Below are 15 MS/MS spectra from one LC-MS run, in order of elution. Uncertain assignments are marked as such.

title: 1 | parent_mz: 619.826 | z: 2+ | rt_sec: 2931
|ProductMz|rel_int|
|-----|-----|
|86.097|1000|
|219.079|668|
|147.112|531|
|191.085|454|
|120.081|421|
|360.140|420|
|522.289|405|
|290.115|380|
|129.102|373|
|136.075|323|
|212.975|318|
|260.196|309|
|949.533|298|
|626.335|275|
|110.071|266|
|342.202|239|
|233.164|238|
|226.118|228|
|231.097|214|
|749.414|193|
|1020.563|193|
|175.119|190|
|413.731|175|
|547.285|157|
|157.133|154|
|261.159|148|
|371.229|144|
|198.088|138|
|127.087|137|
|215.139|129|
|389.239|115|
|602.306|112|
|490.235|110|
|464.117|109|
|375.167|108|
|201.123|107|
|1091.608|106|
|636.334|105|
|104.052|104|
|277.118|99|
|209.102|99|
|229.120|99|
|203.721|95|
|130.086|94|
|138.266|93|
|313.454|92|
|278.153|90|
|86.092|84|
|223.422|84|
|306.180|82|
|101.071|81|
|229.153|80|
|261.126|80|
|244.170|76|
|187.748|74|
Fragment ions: 147.112 y1+ +K, 522.289 y4+ +P(+15.99)YV, 636.334 y5+ +N, 749.414 y6+ +L, 949.533 y8+ +SL, 1020.563 y9+ +A, 1091.608 y10+ +A, 219.079 b2+ +M(+15.99)A, 290.115 b3+ +A, 490.235 b5+ +SL, 129.102 y1-H2O+, 130.086 y1-NH3+, 229.153 y2-NH3+, 226.118 b3-CH4SO+, 191.085 a2+, 201.123 int. SL, 277.118 int. P(+15.99)Y, 86.097 Imm-L/I, 104.052 Imm-M, 136.075 Imm-Y
Call: M(+15.99)AASLLNP(+15.99)YVK
Confidence: likely

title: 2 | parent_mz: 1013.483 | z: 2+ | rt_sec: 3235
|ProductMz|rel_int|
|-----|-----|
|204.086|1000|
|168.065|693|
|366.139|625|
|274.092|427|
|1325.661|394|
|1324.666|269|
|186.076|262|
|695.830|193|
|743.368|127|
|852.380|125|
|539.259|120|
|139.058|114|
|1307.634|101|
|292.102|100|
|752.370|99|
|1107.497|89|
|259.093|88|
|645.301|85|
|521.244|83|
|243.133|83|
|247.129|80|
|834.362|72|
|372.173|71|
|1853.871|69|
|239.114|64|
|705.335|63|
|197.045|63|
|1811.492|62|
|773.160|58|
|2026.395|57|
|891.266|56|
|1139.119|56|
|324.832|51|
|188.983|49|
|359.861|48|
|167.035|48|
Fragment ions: 247.129 y2+ +LD, 239.114 b2+ +TH, 539.259 b6+, 852.380 b9+ +PSE, 1107.497 b12+ +PSA, 1307.634 b14+ +TV, 521.244 b6-H2O+, 705.335 b8-H2O+, 834.362 b9-H2O+, 645.301 b14-H2O++, 695.830 b15-H2O++, 752.370 b16-H2O++
Call: THAAGTPSEPSATVTIEELD
Confidence: very likely
Share of listed intensity explained: 19% | Backbone bonds with an ion: 6 of 19

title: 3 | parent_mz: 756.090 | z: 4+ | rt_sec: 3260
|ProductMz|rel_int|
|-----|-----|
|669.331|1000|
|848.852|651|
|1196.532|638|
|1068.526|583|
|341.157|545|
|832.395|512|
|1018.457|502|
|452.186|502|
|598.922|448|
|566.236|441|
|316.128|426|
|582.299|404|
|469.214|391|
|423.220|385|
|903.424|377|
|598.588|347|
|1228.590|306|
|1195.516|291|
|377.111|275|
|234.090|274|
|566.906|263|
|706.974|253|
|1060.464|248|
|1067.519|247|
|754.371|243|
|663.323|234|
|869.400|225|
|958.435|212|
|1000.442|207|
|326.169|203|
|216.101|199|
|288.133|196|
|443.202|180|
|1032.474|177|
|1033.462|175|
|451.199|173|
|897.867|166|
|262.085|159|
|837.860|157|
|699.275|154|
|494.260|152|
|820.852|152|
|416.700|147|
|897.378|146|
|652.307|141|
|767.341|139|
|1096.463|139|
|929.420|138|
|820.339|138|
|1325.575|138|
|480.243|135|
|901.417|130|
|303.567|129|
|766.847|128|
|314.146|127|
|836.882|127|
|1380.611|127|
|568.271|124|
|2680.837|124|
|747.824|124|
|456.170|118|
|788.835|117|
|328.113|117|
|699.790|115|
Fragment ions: 341.157 y3+ +GQH, 469.214 y4+ +Q, 582.299 y5+ +I, 669.331 y6+ +S, 832.395 y7+ +Y, 416.700 y7++, 903.424 y8+ +A, 1018.457 y9+ +D, 1228.590 y11+ +PL, 663.323 y12++ +P, 1380.611 y26++, 262.085 b2+ +C(+71.04)S, 377.111 b3+ +D, 699.275 b13++, 820.339 b15++ +LE, 848.852 b16++ +G, 566.236 b16+++, 897.378 b17++ +P, 598.588 b17+++, 706.974 b20+++ +PLD, 452.186 y4-NH3+, 652.307 y6-NH3+, 1000.442 y9-H2O+, 234.090 a2+, 314.146 int. QGQ, 326.169 int. PLD, 423.220 int. PPLD, 494.260 int. PPLDA, 598.922 b17+++ isotope
Call: C(+71.04)SDAAGYPHATHDLEGPPLDAYSIQGQH
Confidence: very likely
Share of listed intensity explained: 58% | Backbone bonds with an ion: 13 of 27

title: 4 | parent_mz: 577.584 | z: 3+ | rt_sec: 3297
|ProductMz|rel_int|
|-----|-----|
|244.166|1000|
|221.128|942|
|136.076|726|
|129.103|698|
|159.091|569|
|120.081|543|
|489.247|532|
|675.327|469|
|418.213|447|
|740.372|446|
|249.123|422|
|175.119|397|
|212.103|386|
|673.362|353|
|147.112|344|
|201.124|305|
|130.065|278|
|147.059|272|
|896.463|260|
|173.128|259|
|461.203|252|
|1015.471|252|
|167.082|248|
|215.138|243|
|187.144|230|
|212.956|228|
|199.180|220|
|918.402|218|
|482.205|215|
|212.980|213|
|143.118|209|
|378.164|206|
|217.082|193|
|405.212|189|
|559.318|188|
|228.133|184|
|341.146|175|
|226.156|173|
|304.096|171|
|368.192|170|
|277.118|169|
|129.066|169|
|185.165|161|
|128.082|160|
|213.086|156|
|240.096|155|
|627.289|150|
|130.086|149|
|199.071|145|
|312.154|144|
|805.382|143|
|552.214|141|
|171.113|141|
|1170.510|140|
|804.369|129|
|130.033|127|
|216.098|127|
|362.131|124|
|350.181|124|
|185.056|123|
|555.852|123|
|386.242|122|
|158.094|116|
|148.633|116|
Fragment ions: 147.112 y1+ +K, 244.166 y2+ +P, 418.213 y3+ +C(+71.04), 489.247 y4+ +A, 675.327 y5+ +W, 804.369 y6+ +E, 918.402 y7+ +N, 1015.471 y8+ +P, 249.123 b2+ +TF, 378.164 b3+ +E, 552.214 b4+ +C(+71.04), 129.103 y1-H2O+, 130.086 y1-NH3+, 226.156 y2-H2O+, 221.128 a2+, 212.103 int. PN, 277.118 int. FE, 304.096 int. EC(+71.04), 341.146 int. PNE, 120.081 Imm-F, 136.076 Imm-Y, 159.091 Imm-W
Call: TFEC(+71.04)YPNEWAC(+71.04)PK via the M+1 peak
Confidence: near certain
Share of listed intensity explained: 52% | Backbone bonds with an ion: 11 of 12

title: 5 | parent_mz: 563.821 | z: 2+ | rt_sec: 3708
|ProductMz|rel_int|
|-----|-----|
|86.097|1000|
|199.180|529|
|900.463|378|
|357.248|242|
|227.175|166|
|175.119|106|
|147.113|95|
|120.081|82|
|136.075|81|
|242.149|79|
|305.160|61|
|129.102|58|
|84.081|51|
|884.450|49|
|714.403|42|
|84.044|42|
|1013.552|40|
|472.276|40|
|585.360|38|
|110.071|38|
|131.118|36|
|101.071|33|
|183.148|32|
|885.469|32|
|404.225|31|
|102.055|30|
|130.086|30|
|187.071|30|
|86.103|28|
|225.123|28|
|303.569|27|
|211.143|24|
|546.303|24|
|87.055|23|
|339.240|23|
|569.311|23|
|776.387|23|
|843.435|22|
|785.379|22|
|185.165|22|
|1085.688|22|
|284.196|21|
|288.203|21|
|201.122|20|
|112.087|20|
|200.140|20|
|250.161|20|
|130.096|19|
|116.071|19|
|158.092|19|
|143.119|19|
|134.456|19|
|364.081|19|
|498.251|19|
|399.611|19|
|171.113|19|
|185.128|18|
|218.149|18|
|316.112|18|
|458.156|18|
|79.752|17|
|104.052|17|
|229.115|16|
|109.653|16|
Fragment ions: 147.113 y1+ +K, 357.248 y3+ +PL, 472.276 y4+ +D, 585.360 y5+ +I, 714.403 y6+ +E, 900.463 y8+ +GQ(+0.98), 1013.552 y9+ +L, 227.175 b2+ +LL, 284.196 b3+ +G, 129.102 y1-H2O+, 130.086 y1-NH3+, 339.240 y3-H2O+, 199.180 a2+, 143.119 int. LG-CO, 171.113 int. LG, 183.148 int. PL-CO, 187.071 int. GQ(+0.98), 211.143 int. PL, 316.112 int. GQ(+0.98)E, 84.044 Imm-E-H2O, 84.081 Imm-K-NH3, 86.097 Imm-L/I, 102.055 Imm-E
Call: LLGQ(+0.98)EIDPLK
Confidence: near certain
Share of listed intensity explained: 70% | Backbone bonds with an ion: 8 of 9

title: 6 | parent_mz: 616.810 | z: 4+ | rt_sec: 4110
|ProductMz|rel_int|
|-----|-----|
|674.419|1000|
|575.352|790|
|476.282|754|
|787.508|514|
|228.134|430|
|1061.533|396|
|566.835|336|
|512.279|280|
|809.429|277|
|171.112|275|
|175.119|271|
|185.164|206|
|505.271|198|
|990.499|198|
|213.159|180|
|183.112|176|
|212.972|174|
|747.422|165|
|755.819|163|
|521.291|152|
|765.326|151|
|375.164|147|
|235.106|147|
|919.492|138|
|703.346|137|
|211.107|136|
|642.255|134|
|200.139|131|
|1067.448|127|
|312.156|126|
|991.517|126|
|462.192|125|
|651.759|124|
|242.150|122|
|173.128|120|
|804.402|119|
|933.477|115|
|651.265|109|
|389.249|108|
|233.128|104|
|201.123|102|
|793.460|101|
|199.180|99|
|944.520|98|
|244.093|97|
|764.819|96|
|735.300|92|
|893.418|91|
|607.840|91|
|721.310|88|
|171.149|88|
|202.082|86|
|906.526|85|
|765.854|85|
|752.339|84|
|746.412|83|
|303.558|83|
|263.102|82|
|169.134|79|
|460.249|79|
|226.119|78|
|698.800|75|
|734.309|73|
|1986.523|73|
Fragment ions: 175.119 y1+ +R, 389.249 y3+ +TL, 476.282 y4+ +S, 575.352 y5+ +V, 674.419 y6+ +V, 787.508 y7+ +I, 228.134 b2+ +LN, 1067.448 b9+, 721.310 b12++ +PYN, 764.819 b13++ +S, 211.107 b2-NH3+, 755.819 b13-H2O++, 200.139 a2+, 375.164 int. PYN, 765.326 b13++ isotope
Call: LNPDHQTC(+71.04)SPYNSFIVVSTLR via the M+2 peak
Confidence: near certain
Share of listed intensity explained: 42% | Backbone bonds with an ion: 10 of 20

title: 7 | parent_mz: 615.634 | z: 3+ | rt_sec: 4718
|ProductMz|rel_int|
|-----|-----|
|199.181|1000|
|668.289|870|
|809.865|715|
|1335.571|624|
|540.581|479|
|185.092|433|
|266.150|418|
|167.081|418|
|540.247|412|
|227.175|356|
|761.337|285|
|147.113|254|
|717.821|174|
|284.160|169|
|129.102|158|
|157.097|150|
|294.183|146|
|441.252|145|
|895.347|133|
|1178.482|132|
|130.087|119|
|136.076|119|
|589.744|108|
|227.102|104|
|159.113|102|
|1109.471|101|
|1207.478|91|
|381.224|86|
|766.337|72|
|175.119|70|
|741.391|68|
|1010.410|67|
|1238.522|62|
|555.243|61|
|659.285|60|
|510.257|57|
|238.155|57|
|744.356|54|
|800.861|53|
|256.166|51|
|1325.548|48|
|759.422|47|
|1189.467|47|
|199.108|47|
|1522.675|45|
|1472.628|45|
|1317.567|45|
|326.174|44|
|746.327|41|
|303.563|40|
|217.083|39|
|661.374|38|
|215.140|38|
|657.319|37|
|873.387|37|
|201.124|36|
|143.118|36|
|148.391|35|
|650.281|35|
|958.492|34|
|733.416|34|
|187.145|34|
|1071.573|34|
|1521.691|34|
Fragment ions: 147.113 y1+ +K, 294.183 y2+ +F, 441.252 y3+ +F, 657.319 y5+ +TD, 744.356 y6+ +S, 873.387 y7+ +E, 1010.410 y8+ +D(+21.98), 1109.471 y9+ +V, 555.243 y9++, 1238.522 y10+ +E, 1335.571 y11+ +P, 668.289 y11++, 717.821 y12++ +V, 1521.691 y13+ +S, 761.337 y13++, 809.865 y14++ +P, 540.247 y14+++, 227.175 b2+ +IL, 129.102 y1-H2O+, 130.087 y1-NH3+, 1317.567 y11-H2O+, 659.285 y11-H2O++, 800.861 y14-H2O++, 199.181 a2+, 157.097 int. PS-CO, 167.081 int. PS-H2O, 185.092 int. PS, 199.108 int. PE-CO, 217.083 int. ES, 227.102 int. PE, 266.150 int. PSV-H2O, 284.160 int. PSV, 326.174 int. VPE, 510.257 int. PSVPE, 540.581 y14+++ isotope
Call: ILPSVPEVDESTDFFK, carrying a sodium ion in place of a proton (+21.982 Da) at an undetermined site
Confidence: very likely

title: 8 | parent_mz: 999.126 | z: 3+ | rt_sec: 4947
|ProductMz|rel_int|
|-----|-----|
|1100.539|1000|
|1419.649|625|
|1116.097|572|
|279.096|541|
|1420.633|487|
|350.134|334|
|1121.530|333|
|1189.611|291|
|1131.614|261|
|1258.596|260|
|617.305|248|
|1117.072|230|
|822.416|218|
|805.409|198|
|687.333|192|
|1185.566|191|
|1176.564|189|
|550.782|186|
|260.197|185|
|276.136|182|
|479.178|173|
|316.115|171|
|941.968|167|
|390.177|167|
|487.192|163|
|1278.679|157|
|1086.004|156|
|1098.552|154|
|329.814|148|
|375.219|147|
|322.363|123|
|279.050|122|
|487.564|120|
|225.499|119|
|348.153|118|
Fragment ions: 687.333 y5+, 1419.649 y12+, 1258.596 y21++, 279.096 b2+ +YD, 350.134 b3+ +A, 479.178 b4+ +E, 316.115 int. DAE, 348.153 int. AEF
Call: YDAEFQAMLQHLQPTADNAYEYFTK via the M+1 peak
Confidence: long shot
Competing matches: YDAEFQAMLQHLQPTADN(+0.98)AYEYFTK [long shot]
Either deamidation, or the instrument picked a heavier isotope.

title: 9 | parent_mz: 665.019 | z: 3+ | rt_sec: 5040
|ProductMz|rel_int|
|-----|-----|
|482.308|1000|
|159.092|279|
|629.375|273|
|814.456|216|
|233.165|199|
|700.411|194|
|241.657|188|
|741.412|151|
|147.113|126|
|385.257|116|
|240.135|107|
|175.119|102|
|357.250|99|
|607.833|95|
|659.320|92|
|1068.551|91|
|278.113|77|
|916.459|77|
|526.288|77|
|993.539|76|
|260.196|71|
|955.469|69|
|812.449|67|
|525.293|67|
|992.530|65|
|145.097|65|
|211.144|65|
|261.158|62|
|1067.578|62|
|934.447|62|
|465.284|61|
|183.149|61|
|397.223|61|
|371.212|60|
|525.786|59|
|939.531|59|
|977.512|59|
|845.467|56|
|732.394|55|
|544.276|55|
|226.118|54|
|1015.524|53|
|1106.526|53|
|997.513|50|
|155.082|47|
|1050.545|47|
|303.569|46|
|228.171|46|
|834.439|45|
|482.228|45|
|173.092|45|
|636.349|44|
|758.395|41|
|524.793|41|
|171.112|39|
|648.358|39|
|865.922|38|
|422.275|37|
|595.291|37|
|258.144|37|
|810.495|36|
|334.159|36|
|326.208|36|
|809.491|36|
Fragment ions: 175.119 y1+ +R, 385.257 y3+ +PL, 482.308 y4+ +P, 241.657 y4++, 629.375 y5+ +F, 700.411 y6+ +A, 814.456 y7+ +N, 977.512 y8+ +Y, 258.144 b2+ +EK, 916.459 b7+, 1015.524 b8+ +V, 465.284 y4-NH3+, 240.135 b2-H2O+, 636.349 b5-H2O+, 997.513 b8-H2O+, 183.149 int. PL-CO, 211.144 int. PL, 278.113 int. YN, 397.223 int. PLW, 659.320 int. PLWFD, 159.092 Imm-W
Call: EKPLWFDVYNAFPPLR via the M+1 peak
Confidence: near certain
Share of listed intensity explained: 54% | Backbone bonds with an ion: 9 of 15

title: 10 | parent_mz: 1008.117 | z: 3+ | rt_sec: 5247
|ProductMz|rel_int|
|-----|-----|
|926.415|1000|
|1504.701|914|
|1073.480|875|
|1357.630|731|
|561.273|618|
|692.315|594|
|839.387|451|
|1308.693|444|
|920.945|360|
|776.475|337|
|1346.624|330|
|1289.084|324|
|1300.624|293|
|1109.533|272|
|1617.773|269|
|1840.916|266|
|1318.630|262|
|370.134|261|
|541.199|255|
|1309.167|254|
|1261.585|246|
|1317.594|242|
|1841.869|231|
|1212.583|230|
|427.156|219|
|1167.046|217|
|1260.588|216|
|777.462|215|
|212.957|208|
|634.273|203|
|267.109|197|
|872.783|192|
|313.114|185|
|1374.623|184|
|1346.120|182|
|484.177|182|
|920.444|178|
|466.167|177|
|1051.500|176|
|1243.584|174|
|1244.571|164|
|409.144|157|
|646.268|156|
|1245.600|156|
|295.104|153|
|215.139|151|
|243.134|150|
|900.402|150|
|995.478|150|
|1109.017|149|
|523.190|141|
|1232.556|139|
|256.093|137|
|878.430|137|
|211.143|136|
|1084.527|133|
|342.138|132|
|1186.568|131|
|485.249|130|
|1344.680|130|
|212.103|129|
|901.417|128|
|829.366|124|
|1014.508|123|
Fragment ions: 561.273 y5+, 692.315 y6+ +M, 839.387 y7+ +F, 926.415 y8+ +S, 1073.480 y9+ +F, 1186.568 y10+ +L, 1243.584 y11+ +G, 1300.624 y12+ +G, 1357.630 y13+ +G, 1504.701 y14+ +F, 1617.773 y15+ +I, 1841.869 y17+ +SH, 1109.017 y20++ +DIF, 1260.588 y23++ +GMD, 1289.084 y24++ +G, 1317.594 y25++ +G, 1346.120 y26++ +G, 1374.623 y27++ +G, 256.093 b3-H2O+, 313.114 b4-H2O+, 370.134 b5-H2O+, 427.156 b6-H2O+, 484.177 b7-H2O+, 541.199 b8-H2O+, 485.249 int. IFSH, 1346.624 y26++ isotope
Call: EGSGGGGGMDDIFSHIFGGGLFSFMGNQSR via the M+1 peak
Confidence: near certain
Share of listed intensity explained: 56% | Backbone bonds with an ion: 18 of 29

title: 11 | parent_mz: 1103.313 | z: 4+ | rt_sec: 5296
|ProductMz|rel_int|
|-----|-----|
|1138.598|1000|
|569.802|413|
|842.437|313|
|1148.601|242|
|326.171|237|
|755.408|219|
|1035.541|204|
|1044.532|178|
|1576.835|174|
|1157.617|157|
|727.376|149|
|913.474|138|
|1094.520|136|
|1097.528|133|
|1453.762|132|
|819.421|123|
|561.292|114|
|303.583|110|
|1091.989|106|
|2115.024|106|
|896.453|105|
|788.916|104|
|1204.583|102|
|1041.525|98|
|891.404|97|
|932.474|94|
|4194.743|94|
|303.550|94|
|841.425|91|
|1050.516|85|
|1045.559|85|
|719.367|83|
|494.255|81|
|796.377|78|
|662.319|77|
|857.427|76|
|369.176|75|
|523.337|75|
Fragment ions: 755.408 y6+, 842.437 y7+ +S, 913.474 y8+ +A, 1041.525 y9+ +Q, 1138.598 y10+ +P, 569.802 y10++, 1576.835 y14+, 788.916 y14++, 1035.541 y19++, 1148.601 y21++ +PQ(+0.98), 494.255 b4+, 841.425 b7+ +YLA, 1453.762 b13+, 727.376 b13++, 2115.024 b19+, 896.453 y8-NH3+, 561.292 y10-NH3++, 1204.583 y22-NH3++, 662.319 b12-NH3++, 1097.528 b20-H2O++, 326.171 int. PLD
Call: AVHWYLANSLANLFAGAWEPQ(+0.98)PEGPLPLDIPQASPQQVQR
Confidence: toss-up
Competing matches: AVHWYLANSLANLFAGAWEPQPEGPLPLDIPQASPQQVQR via the M+1 peak [long shot]
Either deamidation, or the instrument picked a heavier isotope.

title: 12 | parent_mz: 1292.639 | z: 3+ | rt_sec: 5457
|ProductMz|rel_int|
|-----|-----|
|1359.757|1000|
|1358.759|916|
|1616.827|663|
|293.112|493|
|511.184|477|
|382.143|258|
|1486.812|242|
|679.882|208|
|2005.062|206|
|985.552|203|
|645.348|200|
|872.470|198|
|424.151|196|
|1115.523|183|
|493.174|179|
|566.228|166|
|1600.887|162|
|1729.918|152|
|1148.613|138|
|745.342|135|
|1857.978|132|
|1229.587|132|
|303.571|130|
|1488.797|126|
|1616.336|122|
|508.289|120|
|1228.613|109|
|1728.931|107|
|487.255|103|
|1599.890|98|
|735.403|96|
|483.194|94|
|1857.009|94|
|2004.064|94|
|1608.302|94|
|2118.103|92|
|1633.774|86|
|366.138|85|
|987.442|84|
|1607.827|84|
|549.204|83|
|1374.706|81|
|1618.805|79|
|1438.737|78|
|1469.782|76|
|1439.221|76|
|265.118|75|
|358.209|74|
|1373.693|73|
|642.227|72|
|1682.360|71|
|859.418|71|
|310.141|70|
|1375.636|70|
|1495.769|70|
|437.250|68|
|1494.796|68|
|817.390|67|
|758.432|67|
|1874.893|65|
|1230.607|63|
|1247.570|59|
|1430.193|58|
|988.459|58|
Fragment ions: 437.250 y3+ +YVR, 508.289 y4+ +A, 645.348 y5+ +H, 758.432 y6+ +L, 872.470 y7+ +N, 985.552 y8+ +L, 1148.613 y9+ +Y, 1358.759 y11+ +PL, 679.882 y11++, 1486.812 y12+ +Q, 1599.890 y13+ +L, 1728.931 y14+ +E, 1857.978 y15+ +Q(+0.98), 2005.062 y16+ +F, 2118.103 y17+ +L, 1373.693 y22++, 1494.796 y24++ +LE, 1616.827 y26++ +PF, 1682.360 y27++ +M, 382.143 b3+ +SMY, 511.184 b4+ +E, 642.227 b5+ +M, 1469.782 y12-NH3+, 735.403 y12-NH3++, 1607.827 y26-H2O++, 1608.302 y26-NH3++, 493.174 b4-H2O+, 265.118 int. YE-CO, 293.112 int. YE, 358.209 int. PFL, 424.151 int. MYE, 487.255 int. PFLE, 745.342 int. PFLEEE, 1359.757 y11+ isotope, 1600.887 y13+ isotope
Call: SMYEMPFLEEELEQLFQ(+0.98)ELQPLYLNLHAYVR via the M+2 peak
Confidence: toss-up
Competing matches: SMYEMPFLEEELEQLFQELQPLYLNLHAYVR via the M+3 peak [long shot]; SMYEMPFLEEELEQ(+0.98)LFQELQPLYLNLHAYVR via the M+2 peak [long shot]
Either deamidation, or the instrument picked a heavier isotope.

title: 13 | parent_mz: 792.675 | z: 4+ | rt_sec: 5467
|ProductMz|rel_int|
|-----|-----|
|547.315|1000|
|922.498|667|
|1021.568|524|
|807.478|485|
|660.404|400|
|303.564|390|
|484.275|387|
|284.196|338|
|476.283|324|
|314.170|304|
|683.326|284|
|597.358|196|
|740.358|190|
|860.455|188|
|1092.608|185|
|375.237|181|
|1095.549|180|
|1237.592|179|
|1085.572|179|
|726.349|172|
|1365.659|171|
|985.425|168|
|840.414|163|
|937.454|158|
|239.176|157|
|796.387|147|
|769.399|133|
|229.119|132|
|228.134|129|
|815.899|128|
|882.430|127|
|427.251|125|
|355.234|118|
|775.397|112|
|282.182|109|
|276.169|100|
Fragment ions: 276.169 y2+ +TR, 375.237 y3+ +V, 476.283 y4+ +T, 547.315 y5+ +A, 660.404 y6+ +L, 807.478 y7+ +F, 922.498 y8+ +D, 1021.568 y9+ +V, 1092.608 y10+ +A, 1095.549 y20++, 284.196 b3+ +AVL, 355.234 b4+ +A, 484.275 b5+ +E, 597.358 b6+ +L, 282.182 int. LPA, 314.170 int. LAE
Call: AVLAELPALVSESDMHVAQLAVDFLATVTR via the M+1 peak
Confidence: very likely
Share of listed intensity explained: 62% | Backbone bonds with an ion: 14 of 29

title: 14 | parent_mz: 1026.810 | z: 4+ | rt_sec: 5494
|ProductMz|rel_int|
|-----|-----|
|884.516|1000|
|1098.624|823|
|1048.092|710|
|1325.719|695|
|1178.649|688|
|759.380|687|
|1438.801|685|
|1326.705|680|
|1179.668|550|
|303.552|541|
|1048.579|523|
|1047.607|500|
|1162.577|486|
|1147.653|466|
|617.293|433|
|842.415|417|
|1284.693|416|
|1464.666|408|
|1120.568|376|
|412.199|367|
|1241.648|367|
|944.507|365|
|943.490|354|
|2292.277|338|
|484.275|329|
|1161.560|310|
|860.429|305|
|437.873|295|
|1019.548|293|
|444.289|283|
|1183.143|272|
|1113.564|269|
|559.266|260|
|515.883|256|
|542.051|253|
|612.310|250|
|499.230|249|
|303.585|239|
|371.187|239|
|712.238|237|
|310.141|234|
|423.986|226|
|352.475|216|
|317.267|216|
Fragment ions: 884.516 y8+, 1178.649 y10+ +FF, 1325.719 y11+ +F, 1438.801 y12+ +L, 1047.607 y19++, 1147.653 y21++ +VT, 759.380 b7+, 1120.568 b10+ +LFT, 412.199 int. PGWA, 499.230 int. PGWAS, 612.310 int. PGWASL, 617.293 int. PGFISD
Call: FIPGWASLFTPGFISDAVTGVSVVTILFFFPSQKPSLK via the M+3 peak
Confidence: very likely
Share of listed intensity explained: 35% | Backbone bonds with an ion: 8 of 37

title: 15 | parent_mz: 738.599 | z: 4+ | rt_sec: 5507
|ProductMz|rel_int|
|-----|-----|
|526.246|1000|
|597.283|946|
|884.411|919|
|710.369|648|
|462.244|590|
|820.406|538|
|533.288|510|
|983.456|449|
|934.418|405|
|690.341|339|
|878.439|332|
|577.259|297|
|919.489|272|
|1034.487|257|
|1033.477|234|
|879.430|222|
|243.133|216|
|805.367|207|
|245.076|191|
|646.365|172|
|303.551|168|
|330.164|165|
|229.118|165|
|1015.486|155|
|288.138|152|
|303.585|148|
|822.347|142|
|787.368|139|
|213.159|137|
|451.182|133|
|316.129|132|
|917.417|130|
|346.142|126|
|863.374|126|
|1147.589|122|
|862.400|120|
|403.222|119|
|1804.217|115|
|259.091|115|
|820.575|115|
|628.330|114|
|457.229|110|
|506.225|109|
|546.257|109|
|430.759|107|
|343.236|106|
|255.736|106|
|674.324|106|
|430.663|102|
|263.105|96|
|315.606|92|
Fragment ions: 526.246 y4+, 597.283 y5+ +A, 710.369 y6+ +L, 884.411 y7+ +C(+71.04), 506.225 b5+, 577.259 b6+ +A, 690.341 b7+ +I, 805.367 b8+ +D, 934.418 b9+ +E, 1033.477 b10+ +V, 462.244 y4-CH4SO+, 646.365 y6-CH4SO+, 1147.589 y10-CH4SO+, 787.368 b8-H2O+, 1015.486 b10-H2O+, 213.159 int. VL, 229.118 int. ID, 243.133 int. LE, 245.076 int. DE, 259.091 int. EE, 263.105 int. FD, 288.138 int. C(+71.04)L, 330.164 int. TDI, 451.182 int. FSTD, 457.229 int. IDEV, 1034.487 b10+ isotope
Call: AAFDTAIDEVLEEFSTDIVC(+71.04)LAGFM(+15.99)R via the M+1 peak
Confidence: very likely
Share of listed intensity explained: 64% | Backbone bonds with an ion: 10 of 25

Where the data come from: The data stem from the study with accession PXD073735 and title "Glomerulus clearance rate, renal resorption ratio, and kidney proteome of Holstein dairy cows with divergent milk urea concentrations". Taxonomy: Bos taurus. The sample: strain: German Holstein; material: kidney cortex and medulla; medium: total mixed ration, 15% crude protein. The proteins were cleaved with trypsin. The mass spectrometer used for acquisition was Q Exactive HF.